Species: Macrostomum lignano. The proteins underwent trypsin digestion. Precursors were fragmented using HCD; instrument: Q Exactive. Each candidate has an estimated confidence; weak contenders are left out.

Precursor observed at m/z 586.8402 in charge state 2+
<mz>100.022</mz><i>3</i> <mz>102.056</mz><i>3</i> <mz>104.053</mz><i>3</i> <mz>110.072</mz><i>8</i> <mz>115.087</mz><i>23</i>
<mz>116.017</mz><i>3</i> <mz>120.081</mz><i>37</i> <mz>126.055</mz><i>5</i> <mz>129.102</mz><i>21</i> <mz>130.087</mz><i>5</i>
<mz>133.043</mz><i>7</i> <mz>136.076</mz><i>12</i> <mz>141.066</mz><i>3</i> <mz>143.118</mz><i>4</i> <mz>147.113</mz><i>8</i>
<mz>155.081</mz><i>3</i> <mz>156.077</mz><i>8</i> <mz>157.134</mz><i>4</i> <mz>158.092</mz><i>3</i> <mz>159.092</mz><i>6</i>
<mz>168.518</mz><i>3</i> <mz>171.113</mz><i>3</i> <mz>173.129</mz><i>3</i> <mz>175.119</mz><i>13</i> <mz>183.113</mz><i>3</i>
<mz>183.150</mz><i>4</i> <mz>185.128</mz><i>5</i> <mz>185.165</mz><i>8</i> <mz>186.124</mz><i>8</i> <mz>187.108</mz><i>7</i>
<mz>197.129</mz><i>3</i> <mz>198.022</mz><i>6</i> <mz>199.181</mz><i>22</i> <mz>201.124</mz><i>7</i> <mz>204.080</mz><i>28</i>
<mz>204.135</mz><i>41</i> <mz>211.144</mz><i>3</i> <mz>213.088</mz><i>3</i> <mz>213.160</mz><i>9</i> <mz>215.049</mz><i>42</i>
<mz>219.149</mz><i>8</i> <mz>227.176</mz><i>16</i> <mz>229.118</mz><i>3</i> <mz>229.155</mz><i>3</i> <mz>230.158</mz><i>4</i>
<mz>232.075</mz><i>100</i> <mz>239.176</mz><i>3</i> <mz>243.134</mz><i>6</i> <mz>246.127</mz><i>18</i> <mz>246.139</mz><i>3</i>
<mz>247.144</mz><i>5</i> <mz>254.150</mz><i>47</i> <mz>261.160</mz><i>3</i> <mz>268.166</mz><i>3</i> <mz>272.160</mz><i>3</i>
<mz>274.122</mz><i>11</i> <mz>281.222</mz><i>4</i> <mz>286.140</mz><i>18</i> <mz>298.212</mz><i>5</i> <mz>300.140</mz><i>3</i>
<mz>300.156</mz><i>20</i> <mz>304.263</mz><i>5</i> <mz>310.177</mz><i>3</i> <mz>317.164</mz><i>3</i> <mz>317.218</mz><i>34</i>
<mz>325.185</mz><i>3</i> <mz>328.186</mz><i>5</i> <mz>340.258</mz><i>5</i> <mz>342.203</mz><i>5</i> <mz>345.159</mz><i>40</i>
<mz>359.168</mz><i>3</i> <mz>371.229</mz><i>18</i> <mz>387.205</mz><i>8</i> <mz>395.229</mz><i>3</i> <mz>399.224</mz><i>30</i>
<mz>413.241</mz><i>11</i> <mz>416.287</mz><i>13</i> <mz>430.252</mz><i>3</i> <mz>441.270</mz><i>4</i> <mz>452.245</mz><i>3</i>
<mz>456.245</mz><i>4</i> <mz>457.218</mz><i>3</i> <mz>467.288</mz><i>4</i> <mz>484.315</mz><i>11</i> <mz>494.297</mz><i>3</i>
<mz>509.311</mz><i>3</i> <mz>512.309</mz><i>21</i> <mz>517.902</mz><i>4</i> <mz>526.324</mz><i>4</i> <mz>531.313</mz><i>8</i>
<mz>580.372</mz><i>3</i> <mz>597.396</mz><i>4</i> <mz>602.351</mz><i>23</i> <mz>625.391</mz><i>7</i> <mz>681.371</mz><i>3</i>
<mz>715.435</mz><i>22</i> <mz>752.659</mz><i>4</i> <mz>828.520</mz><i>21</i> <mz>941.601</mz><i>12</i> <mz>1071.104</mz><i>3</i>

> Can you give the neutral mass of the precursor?
(m/z − 1.00728) × 2 = 1171.666 Da.

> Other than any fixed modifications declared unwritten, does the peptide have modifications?
The answer is yes: carbamidomethylation on C2.

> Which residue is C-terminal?
Lysine, K.

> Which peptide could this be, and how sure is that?
#1 AC(+57.02)LLLADVIGK (confidence 0.99)

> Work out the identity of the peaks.
ion	m/z
y1	147.113
y2	204.135
y3	317.218
y4	416.287
y5	531.313
y6	602.351
y7	715.435
y8	828.520
y9	941.601
b2	232.075
b3	345.159
y1-H2O	129.102
y1-NH3	130.087
y2-H2O	186.124
y2-NH3	187.108
a2	204.080
a3	317.164
internal ADV	286.140
internal LLA	298.212
internal LAD	300.156
internal DVI	328.186
internal LLL	340.258
internal C(+57.02)LL	387.205
internal LADV	399.224
internal LLAD	413.241
immonium C(cam)	133.043

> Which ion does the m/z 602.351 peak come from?
m/z 602.351: y6, the last 6 residues (ADVIGK), charge 1+.

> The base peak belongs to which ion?
The peak at m/z 232.075 is the ion b2, which here means the first 2 residues (AC), charge 1+.

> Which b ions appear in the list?
b2 and b3.

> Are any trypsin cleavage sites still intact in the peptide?
Count: 0.